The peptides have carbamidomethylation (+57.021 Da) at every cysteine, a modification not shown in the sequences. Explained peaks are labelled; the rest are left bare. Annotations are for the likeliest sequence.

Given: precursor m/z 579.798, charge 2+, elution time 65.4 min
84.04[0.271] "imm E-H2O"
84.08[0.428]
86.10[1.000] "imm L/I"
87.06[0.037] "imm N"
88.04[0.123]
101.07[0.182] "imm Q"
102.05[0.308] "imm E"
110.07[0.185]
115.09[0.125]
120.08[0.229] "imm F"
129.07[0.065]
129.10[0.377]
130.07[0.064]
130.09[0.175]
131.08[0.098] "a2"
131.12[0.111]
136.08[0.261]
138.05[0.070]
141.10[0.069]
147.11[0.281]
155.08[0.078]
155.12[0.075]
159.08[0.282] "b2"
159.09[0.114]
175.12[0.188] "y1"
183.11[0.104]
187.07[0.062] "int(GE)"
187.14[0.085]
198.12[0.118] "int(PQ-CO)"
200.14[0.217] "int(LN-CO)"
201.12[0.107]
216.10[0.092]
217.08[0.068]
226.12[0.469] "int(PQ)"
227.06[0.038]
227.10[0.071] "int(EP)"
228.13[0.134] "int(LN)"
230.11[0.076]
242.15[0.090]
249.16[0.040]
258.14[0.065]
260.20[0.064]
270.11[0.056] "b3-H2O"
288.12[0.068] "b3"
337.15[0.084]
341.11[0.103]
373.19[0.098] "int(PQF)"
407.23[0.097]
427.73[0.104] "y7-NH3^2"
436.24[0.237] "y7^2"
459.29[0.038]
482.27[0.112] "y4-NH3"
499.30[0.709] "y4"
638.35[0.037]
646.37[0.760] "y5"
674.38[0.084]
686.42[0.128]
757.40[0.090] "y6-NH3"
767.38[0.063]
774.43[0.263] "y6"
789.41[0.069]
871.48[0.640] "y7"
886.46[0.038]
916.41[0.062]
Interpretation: TGEPQFPLNR (high)
Modified residues: none | Molecular formula: C51H79N15O16 | Calculated mass: 1157.5829 Da | Bond coverage: 6 of 9 | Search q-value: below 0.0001 | Precursor neutral mass: 1157.581 Da | Residues whose order the peaks leave open: T1-G2, P7-N9

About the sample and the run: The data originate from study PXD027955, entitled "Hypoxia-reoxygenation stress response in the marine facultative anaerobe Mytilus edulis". The sample comes from Mytilus edulis. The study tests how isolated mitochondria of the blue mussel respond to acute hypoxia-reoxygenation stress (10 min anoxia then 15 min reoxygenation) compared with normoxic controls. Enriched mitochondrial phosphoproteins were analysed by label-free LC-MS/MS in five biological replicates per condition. Experimental condition: material: digestive gland mitochondria; extract: phosphoprotein enrichment; treatment: normoxic control. Cleavage enzyme: trypsin. The instrument was Q Exactive.